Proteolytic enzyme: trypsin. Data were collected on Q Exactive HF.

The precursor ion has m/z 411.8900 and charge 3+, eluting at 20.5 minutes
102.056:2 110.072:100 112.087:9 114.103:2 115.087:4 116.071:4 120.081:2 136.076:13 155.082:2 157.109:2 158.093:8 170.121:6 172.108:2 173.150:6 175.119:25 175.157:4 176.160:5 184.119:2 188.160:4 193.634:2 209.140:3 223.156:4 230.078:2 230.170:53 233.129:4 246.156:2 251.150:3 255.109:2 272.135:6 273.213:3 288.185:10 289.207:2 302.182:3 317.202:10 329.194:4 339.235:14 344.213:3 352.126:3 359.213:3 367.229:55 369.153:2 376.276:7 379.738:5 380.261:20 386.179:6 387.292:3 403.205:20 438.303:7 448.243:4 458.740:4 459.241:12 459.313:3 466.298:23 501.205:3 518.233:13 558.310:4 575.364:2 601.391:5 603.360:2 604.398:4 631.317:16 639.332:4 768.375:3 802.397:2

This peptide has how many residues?
It has 8 residues.

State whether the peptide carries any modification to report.
Yes, this peptide has a TMT 6/10/11-plex tag on the N-terminus.

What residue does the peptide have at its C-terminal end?
R = arginine.

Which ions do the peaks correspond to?
175.119 y1, 403.205 y3, 518.233 y4, 631.317 y5, 768.375 y6, 367.229 b1, 184.119 b1^2, 466.298 b2, 603.360 b3, 302.182 b3^2, 157.109 y1-H2O, 158.093 y1-NH3, 272.135 y2-NH3, 386.179 y3-NH3, 501.205 y4-NH3, 339.235 a1, 438.303 a2, 575.364 a3, 223.156 internal HL-CO, 230.078 internal DN, 251.150 internal HL, 110.072 H immonium, 112.087 R-NH3 immonium, 230.170 tag ion

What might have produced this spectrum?
(+229.16)-HVHLDNNR
Probability: 90%
Alternatives: none found

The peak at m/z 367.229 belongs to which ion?
Identity of m/z 367.229: b1 - the first residue (H), charge 1+.

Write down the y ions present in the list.
y1, y3, y4, y5 and y6.

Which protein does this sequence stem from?
Chondroadherin (Chad, O55226), residues 271 to 278.

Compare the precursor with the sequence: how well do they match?
Expected m/z 411.8932; deviation -7.7 ppm.